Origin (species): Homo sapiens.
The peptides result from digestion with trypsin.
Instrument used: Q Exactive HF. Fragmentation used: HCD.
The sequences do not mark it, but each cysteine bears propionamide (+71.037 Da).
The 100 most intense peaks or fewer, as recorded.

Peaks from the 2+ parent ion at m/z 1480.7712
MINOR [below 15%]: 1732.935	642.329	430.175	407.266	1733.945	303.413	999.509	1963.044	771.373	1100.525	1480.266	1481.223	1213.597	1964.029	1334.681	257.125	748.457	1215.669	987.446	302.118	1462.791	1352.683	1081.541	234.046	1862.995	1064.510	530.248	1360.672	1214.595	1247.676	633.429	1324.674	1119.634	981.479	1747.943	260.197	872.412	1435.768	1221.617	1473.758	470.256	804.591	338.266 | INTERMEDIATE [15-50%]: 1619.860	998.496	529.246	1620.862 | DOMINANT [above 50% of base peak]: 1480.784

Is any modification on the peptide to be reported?
The answer is yes: acetylation on the N-terminus.

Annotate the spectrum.
257.13 QQ internal | 260.20 y2 | 302.12 b2 | 407.27 y3 | 430.18 b3 | 529.25 b4 | 530.25 b4+i | 633.43 y5 | 642.33 b5 | 748.46 y6 | 771.37 b6 | 981.48 b8-NH3 | 998.50 b8 | 1081.54 b9-H2O | 1119.63 y9 | 1247.68 y11 | 1435.77 y13 | 1619.86 y15 | 1620.86 y15+i | 1732.94 y16 | 1733.95 y16+i | 1963.04 y18

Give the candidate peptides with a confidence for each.
(ac)-MQQVLENLTELPSSTGAEEIDLIFLK
Estimated probability: 99%
Competing matches: -

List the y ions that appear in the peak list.
y2, y3, y5, y6, y9, y11, y13, y15, y16 and y18.

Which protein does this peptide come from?
Protein PALS2 (PALS2, Q9NZW5), residues 1 to 26.

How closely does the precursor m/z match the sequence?
m/z (calc) = 1480.7623; error = +6.0 ppm.

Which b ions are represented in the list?
b2, b3, b4, b5, b6 and b8.